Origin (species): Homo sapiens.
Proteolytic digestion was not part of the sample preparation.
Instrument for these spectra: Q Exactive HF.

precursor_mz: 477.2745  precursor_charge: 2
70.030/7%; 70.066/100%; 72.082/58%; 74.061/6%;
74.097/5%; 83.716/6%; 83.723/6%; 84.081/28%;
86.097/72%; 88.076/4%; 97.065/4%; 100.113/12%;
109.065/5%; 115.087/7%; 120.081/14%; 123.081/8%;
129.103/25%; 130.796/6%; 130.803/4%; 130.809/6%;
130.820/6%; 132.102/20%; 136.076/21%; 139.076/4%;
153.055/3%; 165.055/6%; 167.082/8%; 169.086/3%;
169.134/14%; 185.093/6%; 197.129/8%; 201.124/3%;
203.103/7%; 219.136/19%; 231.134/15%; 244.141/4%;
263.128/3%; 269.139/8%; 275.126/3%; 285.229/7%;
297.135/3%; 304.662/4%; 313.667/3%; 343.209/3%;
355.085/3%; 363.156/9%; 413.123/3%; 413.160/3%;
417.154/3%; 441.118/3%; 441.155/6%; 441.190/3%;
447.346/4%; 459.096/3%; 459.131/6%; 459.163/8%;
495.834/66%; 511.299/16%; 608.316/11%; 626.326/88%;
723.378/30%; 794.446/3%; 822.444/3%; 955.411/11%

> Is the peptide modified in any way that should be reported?
No modification to report.

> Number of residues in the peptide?
9 residues in total.

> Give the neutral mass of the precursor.
In daltons, 952.534, from (m/z − 1.00728) × 2.

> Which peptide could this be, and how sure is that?
- SRVPADPVL (0.99)

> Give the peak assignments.
70.066 -> immonium P; 72.082 -> immonium V; 86.097 -> immonium L/I; 132.102 -> y1; 169.134 -> int VP-28; 197.129 -> int VP; 244.141 -> b2; 304.662 -> b6-18^2+; 313.667 -> b6^2+; 343.209 -> b3; 511.299 -> b5; 608.316 -> b6-18; 626.326 -> b6; 723.378 -> b7; 822.444 -> b8

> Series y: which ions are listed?
y1.

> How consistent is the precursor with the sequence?
Calculated m/z: 477.2744; error: +0.3 ppm.

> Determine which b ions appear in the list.
b2, b3, b5, b6, b7 and b8.